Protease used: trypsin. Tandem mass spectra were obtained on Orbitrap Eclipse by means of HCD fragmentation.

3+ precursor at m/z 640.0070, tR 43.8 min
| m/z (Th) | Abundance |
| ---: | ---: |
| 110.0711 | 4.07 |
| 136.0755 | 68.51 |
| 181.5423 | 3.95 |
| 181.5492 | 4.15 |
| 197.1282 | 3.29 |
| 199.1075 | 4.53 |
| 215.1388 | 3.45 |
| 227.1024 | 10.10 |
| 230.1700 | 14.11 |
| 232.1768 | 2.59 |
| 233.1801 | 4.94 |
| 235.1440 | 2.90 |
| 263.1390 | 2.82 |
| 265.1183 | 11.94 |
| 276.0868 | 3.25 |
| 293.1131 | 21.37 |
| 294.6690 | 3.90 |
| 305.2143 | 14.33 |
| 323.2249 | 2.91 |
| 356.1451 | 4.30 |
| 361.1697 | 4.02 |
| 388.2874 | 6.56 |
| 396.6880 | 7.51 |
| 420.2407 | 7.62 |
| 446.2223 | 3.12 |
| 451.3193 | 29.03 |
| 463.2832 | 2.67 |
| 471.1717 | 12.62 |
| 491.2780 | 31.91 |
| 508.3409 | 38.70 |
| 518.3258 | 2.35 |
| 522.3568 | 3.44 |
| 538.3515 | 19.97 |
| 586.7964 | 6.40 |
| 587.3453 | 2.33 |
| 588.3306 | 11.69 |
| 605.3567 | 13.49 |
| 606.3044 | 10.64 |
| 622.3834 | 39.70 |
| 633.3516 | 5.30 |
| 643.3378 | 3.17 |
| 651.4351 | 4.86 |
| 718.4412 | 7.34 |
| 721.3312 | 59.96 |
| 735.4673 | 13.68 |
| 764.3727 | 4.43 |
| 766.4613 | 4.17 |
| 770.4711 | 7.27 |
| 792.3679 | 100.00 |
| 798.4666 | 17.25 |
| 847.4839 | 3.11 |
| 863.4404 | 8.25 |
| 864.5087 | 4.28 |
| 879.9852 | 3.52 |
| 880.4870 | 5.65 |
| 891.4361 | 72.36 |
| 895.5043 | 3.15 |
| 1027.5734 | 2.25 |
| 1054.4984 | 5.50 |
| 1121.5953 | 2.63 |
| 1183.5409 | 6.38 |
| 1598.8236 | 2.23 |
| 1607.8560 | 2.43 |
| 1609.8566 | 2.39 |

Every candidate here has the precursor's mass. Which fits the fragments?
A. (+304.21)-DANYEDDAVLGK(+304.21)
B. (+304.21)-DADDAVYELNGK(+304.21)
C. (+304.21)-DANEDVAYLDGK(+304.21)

Select B ((+304.21)-DADDAVYELNGK(+304.21)).

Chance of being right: 99%
Matched peaks:
792.37,b5
891.44,b6
136.08,immonium Y
721.33,b4
622.38,y3
508.34,y2
491.28,b2
451.32,y1
293.11,int(YE)
305.21,tag ion
735.47,y4
605.36,y3-NH3
265.12,int(YE-CO)
606.30,b3
863.44,a6
420.24,b1
718.44,y4-NH3
1183.54,b8
1054.50,b7
764.37,a5
864.51,y5
847.48,y5-NH3
235.14,int(VY-CO)
263.14,int(VY)
463.28,a2
1027.57,y6
Likely co-fragmented peptide: (+304.21)-GEPPLPEEDLSK(+304.21) (3+), giving y2 538.35, b3 588.33, y3 651.44, y4 766.46, b5 798.47, y5 895.50, y7 1121.60